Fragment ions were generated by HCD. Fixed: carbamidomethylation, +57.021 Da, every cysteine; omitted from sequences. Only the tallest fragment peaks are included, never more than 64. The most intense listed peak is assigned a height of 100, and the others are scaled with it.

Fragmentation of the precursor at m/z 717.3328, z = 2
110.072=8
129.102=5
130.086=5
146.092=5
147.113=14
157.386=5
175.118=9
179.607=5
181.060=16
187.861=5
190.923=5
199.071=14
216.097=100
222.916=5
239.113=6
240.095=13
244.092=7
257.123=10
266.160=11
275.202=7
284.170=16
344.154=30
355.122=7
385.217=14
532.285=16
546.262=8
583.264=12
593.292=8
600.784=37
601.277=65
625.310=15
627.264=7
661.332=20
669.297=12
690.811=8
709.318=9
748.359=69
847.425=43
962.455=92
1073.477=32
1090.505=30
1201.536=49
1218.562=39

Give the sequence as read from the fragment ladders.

Charge 2+ and m/z 717.3328 put the neutral mass of the precursor at 1432.651 Da.

Reading the y ions from the C-terminus, with water plus a proton (19.018) as the start:
y1 147.113: +128.095 = K
y2 284.170: +137.057 = H
y3 385.217: +101.047 = T
y4 532.285: +147.068 = F
y5 661.332: +129.047 = E
y6 748.359: +87.027 = S
y7 847.425: +99.066 = V
y8 962.455: +115.030 = D
y9 1090.505: +128.050 = Q
y10 1218.562: +128.057 = Q
MH+ exceeds the last y ion by 215.10, corresponding to maybe N + T, or Q + S; order not shown

b series, read from the N-terminus, beginning at a proton (1.007):
b2 216.097: +215.090 = maybe N + T, or Q + S; order not shown
b3 344.154: +128.057 = Q

Combined: [gap 215.090]QQDVSEFTHK. These steps give only the mass of each gap.

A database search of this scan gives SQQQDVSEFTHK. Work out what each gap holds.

- SQ: calculated 215.091, observed 215.090
Calculated mass 1432.658 Da; observed 1432.651 Da.

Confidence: almost certain
Assignments:
y1 147.113
y2 284.170
y3 385.217
y4 532.285
y5 661.332
y6 748.359
y7 847.425
y8 962.455
y9 1090.505
y10 1218.562
b2 216.097
b3 344.154
y1-H2O 129.102
y1-NH3 130.086
y2-H2O 266.160
y9-NH3 1073.477
y10-NH3 1201.536
y10-H2O++ 600.784
y10-NH3++ 601.277
b2-NH3 199.071
internal-TH 239.113
internal-QD 244.092
internal-QQ 257.123
imm. H 110.072